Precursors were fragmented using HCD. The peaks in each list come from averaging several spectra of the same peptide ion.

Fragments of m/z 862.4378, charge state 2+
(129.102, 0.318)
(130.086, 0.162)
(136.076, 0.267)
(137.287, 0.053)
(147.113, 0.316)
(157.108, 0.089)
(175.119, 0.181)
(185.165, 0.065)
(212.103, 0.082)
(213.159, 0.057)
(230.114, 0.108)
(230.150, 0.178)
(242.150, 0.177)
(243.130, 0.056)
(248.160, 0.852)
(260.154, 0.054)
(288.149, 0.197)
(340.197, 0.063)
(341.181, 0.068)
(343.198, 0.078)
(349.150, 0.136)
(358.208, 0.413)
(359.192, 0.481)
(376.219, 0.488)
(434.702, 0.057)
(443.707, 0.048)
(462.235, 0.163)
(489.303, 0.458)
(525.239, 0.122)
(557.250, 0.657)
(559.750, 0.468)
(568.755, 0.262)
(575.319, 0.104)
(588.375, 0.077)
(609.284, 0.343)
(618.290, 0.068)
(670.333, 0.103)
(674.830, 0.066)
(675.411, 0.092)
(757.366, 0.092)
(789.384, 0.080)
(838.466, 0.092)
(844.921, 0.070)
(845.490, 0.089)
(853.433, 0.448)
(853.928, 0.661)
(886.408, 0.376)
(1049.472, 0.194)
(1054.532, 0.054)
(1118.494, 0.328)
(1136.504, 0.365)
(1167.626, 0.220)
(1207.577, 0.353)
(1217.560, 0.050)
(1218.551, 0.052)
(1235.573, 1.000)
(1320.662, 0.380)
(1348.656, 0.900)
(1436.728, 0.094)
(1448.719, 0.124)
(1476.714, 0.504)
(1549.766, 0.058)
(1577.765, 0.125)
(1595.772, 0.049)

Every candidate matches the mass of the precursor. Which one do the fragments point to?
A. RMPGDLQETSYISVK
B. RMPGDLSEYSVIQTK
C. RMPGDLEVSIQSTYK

RMPGDLSEYSVIQTK (B).

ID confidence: 0.99
Interpreted peaks:
129.102  y1-H2O
130.086  y1-NH3
136.076  Y immonium
147.113  y1
185.165  int(VI-CO)
212.103  int(QT-H2O)
213.159  int(VI)
230.114  int(QT)
230.150  y2-H2O
242.150  int(IQ)
248.160  y2
260.154  a2
288.149  b2
343.198  int(IQT)
358.208  y3-H2O
359.192  y3-NH3
376.219  y3
434.702  b8-H2O++
443.707  b8++
489.303  y4
525.239  b9++
557.250  b5
559.750  b10-H2O++
568.755  b10++
588.375  y5
609.284  b11-H2O++
618.290  b11++
670.333  b6
674.830  b12++
757.366  b7
789.384  b14++
838.466  y7
853.433  parent-H2O++
853.928  parent-NH3++
886.408  b8
1049.472  b9
1054.532  y9
1118.494  b10-H2O
1136.504  b10
1167.626  y10
1207.577  a11
1217.560  b11-H2O
1218.551  b11-NH3
1235.573  b11
1320.662  a12
1348.656  b12
1436.728  y13
1448.719  a13
1476.714  b13
1549.766  y14-H2O
1577.765  b14